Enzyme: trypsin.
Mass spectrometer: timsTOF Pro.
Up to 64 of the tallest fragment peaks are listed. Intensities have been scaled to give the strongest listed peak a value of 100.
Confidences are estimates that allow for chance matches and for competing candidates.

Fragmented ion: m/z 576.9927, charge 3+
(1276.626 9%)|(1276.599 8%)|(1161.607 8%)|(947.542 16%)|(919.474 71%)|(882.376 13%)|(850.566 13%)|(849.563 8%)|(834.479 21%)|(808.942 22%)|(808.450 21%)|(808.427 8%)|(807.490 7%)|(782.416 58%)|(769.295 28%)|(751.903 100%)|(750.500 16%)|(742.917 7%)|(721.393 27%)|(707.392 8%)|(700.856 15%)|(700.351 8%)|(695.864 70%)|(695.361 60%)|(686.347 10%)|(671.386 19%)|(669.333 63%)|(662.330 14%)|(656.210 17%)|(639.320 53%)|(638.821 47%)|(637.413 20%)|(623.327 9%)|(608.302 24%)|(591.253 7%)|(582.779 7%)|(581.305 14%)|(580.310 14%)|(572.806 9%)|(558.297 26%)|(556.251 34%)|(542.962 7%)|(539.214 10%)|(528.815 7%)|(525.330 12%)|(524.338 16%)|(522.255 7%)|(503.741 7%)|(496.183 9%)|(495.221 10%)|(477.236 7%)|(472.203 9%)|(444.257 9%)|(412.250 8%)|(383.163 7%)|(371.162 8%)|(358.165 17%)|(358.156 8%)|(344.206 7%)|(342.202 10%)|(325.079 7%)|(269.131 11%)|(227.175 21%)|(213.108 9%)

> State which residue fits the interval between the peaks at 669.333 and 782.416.
The interval measures 113.083 and matches leucine or isoleucine (L/I), residue mass 113.084.

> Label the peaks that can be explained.
556.251	y4
669.333	y5 +L
782.416	y6 +L
919.474	y7 +H
1161.607	y9 +EI
581.305	y9 2+
1276.626	y10 +D
638.821	y10 2+
695.361	y11 2+ +I
751.903	y12 2+ +I
808.450	y13 2+ +L
227.175	b2 +LL
947.542	b8
539.214	y4-NH3
686.347	y11-H2O 2+
342.202	IID internal
358.165	IDE internal
495.221	DEIH internal
639.320	y10 2+ isotope
695.864	y11 2+ isotope

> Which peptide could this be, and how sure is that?
LLIIDEIHLLHEDR
ID confidence: 99%
Probable second peptide in the scan: GADHDC[Carbamidomethyl]ILVLLLVHR/3 at m/z 577.65, with b5 496.183, y5 637.413, b6 656.210, y6 750.500, b7 769.295, y7 849.563, b8 882.376